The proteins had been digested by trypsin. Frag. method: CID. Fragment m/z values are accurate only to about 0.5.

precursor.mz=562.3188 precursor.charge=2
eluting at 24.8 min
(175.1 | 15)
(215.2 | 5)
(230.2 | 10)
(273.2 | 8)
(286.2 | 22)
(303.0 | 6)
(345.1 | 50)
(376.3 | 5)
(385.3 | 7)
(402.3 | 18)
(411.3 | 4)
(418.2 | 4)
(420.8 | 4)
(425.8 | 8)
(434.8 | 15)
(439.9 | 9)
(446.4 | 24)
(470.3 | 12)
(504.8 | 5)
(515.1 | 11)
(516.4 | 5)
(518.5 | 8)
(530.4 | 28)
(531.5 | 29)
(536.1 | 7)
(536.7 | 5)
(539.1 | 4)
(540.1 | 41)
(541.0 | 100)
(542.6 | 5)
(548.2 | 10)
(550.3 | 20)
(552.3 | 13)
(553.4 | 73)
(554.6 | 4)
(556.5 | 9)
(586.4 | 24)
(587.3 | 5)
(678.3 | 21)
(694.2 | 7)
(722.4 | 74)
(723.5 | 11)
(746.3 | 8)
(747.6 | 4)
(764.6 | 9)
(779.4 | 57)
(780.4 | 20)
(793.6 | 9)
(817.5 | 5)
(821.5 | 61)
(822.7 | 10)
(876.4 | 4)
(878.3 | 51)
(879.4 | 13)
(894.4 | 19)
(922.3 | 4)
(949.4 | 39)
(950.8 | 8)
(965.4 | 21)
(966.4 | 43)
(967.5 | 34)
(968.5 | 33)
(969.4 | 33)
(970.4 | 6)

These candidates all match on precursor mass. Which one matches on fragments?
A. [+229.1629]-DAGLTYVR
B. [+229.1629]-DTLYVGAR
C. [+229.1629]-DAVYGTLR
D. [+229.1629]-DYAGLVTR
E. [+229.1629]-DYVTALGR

B.

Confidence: 0.98
Peak identities:
ion	m/z
y1	175.1
y3-NH3	286.2
y3	303.0
b1	345.1
y4-NH3	385.3
y4	402.3
a2	418.2
b2	446.4
y5-NH3	548.2
precursor-H2O++	553.4
y6	678.3
b4	722.4
b4 isotope	723.5
y7	779.4
y7 isotope	780.4
b5	821.5
b6	878.3
b6 isotope	879.4
b7	949.4